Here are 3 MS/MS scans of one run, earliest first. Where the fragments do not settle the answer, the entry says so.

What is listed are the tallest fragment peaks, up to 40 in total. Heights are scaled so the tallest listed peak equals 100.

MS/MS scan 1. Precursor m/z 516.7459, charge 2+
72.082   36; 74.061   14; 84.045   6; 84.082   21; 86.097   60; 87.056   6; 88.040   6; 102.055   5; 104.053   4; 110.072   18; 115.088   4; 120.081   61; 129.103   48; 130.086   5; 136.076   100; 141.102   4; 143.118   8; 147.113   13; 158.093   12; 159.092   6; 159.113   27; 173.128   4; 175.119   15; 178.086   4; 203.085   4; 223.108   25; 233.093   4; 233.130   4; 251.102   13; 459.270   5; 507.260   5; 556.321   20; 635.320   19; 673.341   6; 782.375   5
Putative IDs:
* YSFGATC[+57.0215]VK - likely
Matched peaks: 147.11 is y1, 507.26 is y4, 635.32 is y6, 251.10 is b2, 129.10 is y1-H2O, 130.09 is y1-NH3, 233.09 is b2-H2O, 223.11 is a2, 72.08 is imm V, 74.06 is imm T, 84.08 is imm K-NH3, 120.08 is imm F, 136.08 is imm Y

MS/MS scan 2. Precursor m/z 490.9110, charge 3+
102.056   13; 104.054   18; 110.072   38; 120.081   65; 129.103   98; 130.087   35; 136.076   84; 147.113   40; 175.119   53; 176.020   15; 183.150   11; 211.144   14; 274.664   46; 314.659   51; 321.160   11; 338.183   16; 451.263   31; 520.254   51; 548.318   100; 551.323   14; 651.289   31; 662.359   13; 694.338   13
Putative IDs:
* ARYEMASNPLYR - near certain
Matched intensity: 57%; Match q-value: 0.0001; From protein: Integrin beta-5 (Itgb5, O70309)
Matched peaks: 175.12 is y1, 338.18 is y2, 451.26 is y3, 548.32 is y4, 274.66 is y4^2+, 662.36 is y5, 520.25 is b4, 651.29 is b5, 321.16 is y2-NH3, 183.15 is PL-CO internal, 211.14 is PL internal, 102.06 is imm E, 104.05 is imm M, 136.08 is imm Y

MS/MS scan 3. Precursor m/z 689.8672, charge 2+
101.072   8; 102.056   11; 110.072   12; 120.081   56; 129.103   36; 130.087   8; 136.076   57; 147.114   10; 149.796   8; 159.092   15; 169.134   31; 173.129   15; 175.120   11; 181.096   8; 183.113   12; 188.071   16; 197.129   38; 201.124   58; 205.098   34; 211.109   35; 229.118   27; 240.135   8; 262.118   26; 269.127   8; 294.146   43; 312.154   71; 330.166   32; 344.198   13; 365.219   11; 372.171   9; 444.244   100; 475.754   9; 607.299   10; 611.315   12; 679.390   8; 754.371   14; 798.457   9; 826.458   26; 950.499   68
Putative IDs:
* EVTVPVFYPAEK - near certain
Matched intensity: 70%; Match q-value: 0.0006; From protein: Cell surface glycoprotein MUC18 (Mcam, Q8R2Y2)
Matched peaks: 147.11 is y1, 444.24 is y4, 607.30 is y5, 754.37 is y6, 950.50 is y8, 475.75 is y8^2+, 229.12 is b2, 330.17 is b3, 129.10 is y1-H2O, 130.09 is y1-NH3, 211.11 is b2-H2O, 312.15 is b3-H2O, 102.06 is a1, 201.12 is a2, 169.13 is VP-CO internal, 197.13 is VP internal, 344.20 is PVF internal, 120.08 is imm F, 136.08 is imm Y

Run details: Species of origin: Mus musculus. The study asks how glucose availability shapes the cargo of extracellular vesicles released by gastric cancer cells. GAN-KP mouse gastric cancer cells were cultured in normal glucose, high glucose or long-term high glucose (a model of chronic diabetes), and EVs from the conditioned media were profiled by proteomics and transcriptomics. EVs isolated from conditioned media of GAN-KP cells; proteins analysed by LC-MS/MS on a Q Exactive and searched against SwissProt Mus musculus. Sample conditions: strain: GAN-KP gastric cancer cells; material: extracellular vesicles from conditioned medium. Protease for the digest: trypsin. Spectra were acquired on Q Exactive.